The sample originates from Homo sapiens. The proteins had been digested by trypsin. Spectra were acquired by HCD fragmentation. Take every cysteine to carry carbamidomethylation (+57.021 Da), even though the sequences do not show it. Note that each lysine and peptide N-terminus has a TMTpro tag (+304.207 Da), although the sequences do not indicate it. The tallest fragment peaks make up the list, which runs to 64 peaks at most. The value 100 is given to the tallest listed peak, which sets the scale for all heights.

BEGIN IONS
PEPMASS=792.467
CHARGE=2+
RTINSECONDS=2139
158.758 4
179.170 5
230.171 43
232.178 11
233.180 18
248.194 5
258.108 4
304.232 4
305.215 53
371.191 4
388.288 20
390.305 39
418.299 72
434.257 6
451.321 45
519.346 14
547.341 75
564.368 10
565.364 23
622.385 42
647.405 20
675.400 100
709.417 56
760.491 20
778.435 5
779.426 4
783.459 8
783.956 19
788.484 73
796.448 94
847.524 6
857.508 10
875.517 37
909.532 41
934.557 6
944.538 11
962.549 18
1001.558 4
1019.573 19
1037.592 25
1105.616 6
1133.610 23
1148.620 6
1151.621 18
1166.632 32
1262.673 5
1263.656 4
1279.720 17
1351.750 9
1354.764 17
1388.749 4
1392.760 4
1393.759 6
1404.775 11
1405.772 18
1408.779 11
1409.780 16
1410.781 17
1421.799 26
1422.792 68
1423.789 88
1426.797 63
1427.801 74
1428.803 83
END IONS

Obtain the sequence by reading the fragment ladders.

The neutral mass is 1582.919 Da for the 2+ precursor at m/z 792.467.

y ladder as read from the C-terminus, with water plus a proton (19.018) as the base:
y1 451.321: +432.303 = K(+304.21)
y2 565.364: +114.043 = N
y3 622.385: +57.021 = G
y4 709.417: +87.032 = S
y5 796.448: +87.031 = S
y6 909.532: +113.084 = L/I
y7 1037.592: +128.060 = Q
y8 1166.632: +129.040 = E
What is left from the last y ion to MH+: 417.29 = L/I with the terminal +304.21

Starting from a proton (1.007), the b series reads from the N-terminus:
b1 418.299: +417.292 = L/I with the terminal +304.21
b2 547.341: +129.042 = E
b3 675.400: +128.059 = Q
b4 788.484: +113.084 = L/I
b5 875.517: +87.033 = S
b6 962.549: +87.032 = S
b7 1019.573: +57.024 = G
b8 1133.610: +114.037 = N
Step from the last b ion to MH+ less water: 432.31 = K(+304.21)

Peptide matched to the spectrum: LEQLSSGNK, computed mass 1582.918 Da. The ladders do not distinguish L from I.

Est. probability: 99%
Matched peaks: 451.321 = y1 +K, 565.364 = y2 +N, 622.385 = y3 +G, 709.417 = y4 +S, 796.448 = y5 +S, 909.532 = y6 +L, 1037.592 = y7 +Q, 1166.632 = y8 +E, 418.299 = b1 +L, 547.341 = b2 +E, 675.400 = b3 +Q, 788.484 = b4 +L, 875.517 = b5 +S, 962.549 = b6 +S, 1019.573 = b7 +G, 1133.610 = b8 +N, 778.435 = y5-H2O, 779.426 = y5-NH3, 1148.620 = y8-H2O, 857.508 = b5-H2O, 944.538 = b6-H2O, 1001.558 = b7-H2O, 390.305 = a1, 519.346 = a2, 647.405 = a3, 760.491 = a4, 847.524 = a5, 934.557 = a6, 1105.616 = a8, 783.459 = precursor-H2O^2, 783.956 = precursor-NH3^2, 258.108 = internal EQ, 371.191 = internal EQL, 305.215 = whole tag